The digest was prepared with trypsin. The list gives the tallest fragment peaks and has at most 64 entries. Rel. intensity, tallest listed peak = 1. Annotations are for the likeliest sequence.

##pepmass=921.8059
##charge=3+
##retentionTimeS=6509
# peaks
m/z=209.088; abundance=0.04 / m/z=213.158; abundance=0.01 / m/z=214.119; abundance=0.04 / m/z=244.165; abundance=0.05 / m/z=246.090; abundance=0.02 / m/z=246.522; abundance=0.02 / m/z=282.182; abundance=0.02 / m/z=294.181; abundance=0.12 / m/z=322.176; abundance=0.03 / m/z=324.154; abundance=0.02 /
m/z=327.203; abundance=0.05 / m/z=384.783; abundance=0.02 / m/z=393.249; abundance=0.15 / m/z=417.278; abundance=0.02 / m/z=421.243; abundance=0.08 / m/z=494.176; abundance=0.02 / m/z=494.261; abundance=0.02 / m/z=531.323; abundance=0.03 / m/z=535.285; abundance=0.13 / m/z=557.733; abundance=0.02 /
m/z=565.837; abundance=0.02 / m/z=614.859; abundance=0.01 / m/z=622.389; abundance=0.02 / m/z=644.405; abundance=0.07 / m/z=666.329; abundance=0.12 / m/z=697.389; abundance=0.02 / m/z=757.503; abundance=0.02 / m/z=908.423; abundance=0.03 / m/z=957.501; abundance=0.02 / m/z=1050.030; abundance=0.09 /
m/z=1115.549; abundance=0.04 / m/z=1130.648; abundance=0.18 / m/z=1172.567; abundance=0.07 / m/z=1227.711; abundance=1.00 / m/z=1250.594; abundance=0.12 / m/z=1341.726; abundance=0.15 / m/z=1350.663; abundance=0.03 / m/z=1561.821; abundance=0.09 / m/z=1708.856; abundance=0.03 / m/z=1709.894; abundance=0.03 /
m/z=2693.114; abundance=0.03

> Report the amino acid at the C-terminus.
Lysine, symbol K.

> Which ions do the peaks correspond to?
y4 (417.28) | y5 (531.32) | y6 (644.41) | y7 (757.50) | y10 (1130.65) | y10²⁺ (565.84) | y11 (1227.71) | y12 (1341.73) | y14 (1561.82) | b3 (322.18) | b4 (421.24) | b5 (535.29) | b6 (666.33) | b9 (908.42) | a3 (294.18) | a4 (393.25) | IV internal (213.16) | VN internal (214.12) | NM internal (246.09) | PPE internal (324.15) | IVN internal (327.20) | PPEFIL internal (697.39)

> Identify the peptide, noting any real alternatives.
[Gln->pyro-Glu]-QPIVNMGQGFFGYNPPEFILNAAKK
Conf.: 0.99